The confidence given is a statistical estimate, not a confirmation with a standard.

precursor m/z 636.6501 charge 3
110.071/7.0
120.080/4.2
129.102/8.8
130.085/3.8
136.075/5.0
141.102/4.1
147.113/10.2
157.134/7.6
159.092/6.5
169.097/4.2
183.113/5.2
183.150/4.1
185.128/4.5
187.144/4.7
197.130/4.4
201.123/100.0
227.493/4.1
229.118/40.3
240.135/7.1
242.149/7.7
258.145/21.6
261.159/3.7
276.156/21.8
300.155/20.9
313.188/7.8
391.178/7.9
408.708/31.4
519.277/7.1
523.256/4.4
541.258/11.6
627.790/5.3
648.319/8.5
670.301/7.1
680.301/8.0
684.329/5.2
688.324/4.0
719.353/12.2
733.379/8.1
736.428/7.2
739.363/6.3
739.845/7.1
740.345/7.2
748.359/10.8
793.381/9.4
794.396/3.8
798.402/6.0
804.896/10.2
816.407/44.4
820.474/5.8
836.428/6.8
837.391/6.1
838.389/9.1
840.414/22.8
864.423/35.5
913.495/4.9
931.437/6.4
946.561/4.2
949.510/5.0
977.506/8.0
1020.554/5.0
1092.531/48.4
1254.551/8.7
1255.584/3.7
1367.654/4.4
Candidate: unknown
Precursor neutral mass: 1906.928 Da

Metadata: The sample was sourced from Bos taurus. Experimental condition: strain: Holstein; material: rumen epithelium. Cleavage enzyme: trypsin. Spectra from Q Exactive HF, fragmentation method HCD.